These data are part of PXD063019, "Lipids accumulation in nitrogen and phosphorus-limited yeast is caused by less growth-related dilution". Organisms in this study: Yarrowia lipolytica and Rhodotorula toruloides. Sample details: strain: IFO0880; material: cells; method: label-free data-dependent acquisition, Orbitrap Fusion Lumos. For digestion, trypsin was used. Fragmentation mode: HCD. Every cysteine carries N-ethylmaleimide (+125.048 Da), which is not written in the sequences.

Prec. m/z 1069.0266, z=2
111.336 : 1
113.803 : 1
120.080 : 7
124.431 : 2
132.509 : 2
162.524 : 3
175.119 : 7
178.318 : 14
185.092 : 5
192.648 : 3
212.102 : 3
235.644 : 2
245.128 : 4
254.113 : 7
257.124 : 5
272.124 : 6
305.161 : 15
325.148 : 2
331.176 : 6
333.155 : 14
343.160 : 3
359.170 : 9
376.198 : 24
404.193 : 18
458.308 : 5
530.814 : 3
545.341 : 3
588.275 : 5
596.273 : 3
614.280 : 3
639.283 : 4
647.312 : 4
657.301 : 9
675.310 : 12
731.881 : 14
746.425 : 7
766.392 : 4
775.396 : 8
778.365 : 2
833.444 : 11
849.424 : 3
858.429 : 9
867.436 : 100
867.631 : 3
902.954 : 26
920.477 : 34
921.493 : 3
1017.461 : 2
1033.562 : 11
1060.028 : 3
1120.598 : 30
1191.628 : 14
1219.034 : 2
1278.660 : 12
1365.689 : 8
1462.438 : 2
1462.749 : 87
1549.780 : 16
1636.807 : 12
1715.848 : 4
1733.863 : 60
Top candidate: AGGFAPSSPSSASISSSNSGLLR (99%)
Precursor error: -2.8 ppm | Explained intensity: 86% | Bonds covered: 15 of 22 | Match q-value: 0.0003 | Order not fixed by the main ion series: A1-F4, S16-N18, G20-L22
Peak assignments: 120.080 F immonium, 175.119 y1, 185.092 internal PS, 254.113 internal PSS-H2O, 272.124 internal PSS, 305.161 a4, 333.155 b4, 343.160 internal APSS, 376.198 a5, 404.193 b5, 458.308 y4, 545.341 y5, 588.275 b7, 647.312 a8, 657.301 b8-H2O, 675.310 b8, 731.881 y15(2+), 766.392 y16-H2O(2+), 775.396 y16(2+), 833.444 y8, 858.429 y18-H2O(2+), 867.436 y18(2+), 902.954 y19(2+), 920.477 y9, 1017.461 b12, 1033.562 y10, 1060.028 precursor-H2O(2+), 1120.598 y11, 1191.628 y12, 1278.660 y13, 1365.689 y14, 1462.749 y15, 1549.780 y16, 1636.807 y17, 1715.848 y18-H2O, 1733.863 y18